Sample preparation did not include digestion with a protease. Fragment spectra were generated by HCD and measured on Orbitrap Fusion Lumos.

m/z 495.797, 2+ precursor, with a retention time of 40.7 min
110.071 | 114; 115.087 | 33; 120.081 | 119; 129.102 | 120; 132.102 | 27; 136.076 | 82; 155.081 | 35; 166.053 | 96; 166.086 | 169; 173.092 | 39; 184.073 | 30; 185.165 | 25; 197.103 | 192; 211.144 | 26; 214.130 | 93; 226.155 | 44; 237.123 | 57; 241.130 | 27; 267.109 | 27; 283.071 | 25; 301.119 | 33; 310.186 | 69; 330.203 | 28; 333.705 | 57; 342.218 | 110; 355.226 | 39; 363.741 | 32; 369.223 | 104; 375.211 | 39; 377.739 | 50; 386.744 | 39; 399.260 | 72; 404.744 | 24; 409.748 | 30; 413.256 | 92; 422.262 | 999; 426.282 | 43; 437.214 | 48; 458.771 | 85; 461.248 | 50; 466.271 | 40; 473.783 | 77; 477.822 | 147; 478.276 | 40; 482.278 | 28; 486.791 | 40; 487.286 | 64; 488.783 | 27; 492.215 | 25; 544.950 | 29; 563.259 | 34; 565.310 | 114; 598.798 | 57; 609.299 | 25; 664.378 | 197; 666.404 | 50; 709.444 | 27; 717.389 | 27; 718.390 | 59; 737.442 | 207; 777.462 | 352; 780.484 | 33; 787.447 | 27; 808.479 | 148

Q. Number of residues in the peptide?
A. 9 residues in total.

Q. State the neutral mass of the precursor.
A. 989.579 Da. Working: subtract the proton mass 1.00728 from the m/z, then multiply by 2.

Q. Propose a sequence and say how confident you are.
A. GRLVTRAAF
Certainty: 0.99

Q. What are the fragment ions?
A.
  777.46 y7
  737.44 b7-17
  664.38 y6
  197.10 b2-17
  166.09 y1
  808.48 b8-17
  120.08 immonium F
  565.31 y5
  342.22 b6^2+
  369.22 b7-17^2+
  214.13 b2
  413.26 b8^2+
  458.77 y8-17^2+
  310.19 b3-17
  487.29 p-17^2+
  237.12 y2
  333.71 b6-17^2+
  666.40 b6-17
  377.74 b7^2+
  426.28 b4
  486.79 p-18^2+
  404.74 b8-17^2+

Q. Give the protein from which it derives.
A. Glyceraldehyde-3-phosphate dehydrogenase (GAPDH, P04406), residues 15 to 23.

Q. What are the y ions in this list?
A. y1, y2, y5, y6 and y7.